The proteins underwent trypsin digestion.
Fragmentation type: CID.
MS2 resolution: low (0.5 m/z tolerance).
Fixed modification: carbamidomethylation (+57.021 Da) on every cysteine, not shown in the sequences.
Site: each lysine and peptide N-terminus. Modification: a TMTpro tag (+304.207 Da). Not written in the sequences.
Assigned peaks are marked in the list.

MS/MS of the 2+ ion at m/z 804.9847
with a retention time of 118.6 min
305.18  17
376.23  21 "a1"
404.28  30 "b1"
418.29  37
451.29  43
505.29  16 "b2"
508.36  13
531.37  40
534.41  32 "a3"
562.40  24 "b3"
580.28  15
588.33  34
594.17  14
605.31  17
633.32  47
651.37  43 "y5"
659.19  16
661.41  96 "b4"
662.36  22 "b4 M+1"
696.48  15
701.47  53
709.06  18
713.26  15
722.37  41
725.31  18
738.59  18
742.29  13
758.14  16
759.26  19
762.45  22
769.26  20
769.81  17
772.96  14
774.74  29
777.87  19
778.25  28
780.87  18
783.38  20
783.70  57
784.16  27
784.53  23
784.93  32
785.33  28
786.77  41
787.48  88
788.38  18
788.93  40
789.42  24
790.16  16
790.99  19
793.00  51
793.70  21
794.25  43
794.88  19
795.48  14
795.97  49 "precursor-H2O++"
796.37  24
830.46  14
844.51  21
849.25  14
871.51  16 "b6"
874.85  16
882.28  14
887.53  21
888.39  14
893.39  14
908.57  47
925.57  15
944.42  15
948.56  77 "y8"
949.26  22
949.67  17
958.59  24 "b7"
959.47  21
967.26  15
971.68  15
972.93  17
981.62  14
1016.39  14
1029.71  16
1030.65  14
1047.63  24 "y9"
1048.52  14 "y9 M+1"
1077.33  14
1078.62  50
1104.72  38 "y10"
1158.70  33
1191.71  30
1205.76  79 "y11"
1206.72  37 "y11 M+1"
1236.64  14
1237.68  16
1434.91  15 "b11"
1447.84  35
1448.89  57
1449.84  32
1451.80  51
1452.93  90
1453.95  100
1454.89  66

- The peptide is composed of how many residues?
  Number of residues: 12.

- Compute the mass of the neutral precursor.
  A neutral mass of 1607.955 Da follows from (m/z − 1.00728) × 2.

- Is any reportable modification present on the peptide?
  No, there is none to report.

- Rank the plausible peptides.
  VTGVPLSYLLSR
ID confidence: confident
Not ruled out: nothing close

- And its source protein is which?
  DNA polymerase delta catalytic subunit (POLD1, P28340), residues 538 to 549.

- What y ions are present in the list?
  y5, y8, y9, y10 and y11.

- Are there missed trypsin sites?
  None.

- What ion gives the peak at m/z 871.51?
  Ion: b6. m/z: 871.51. Corresponds to the first 6 residues (VTGVPL), charge 1+.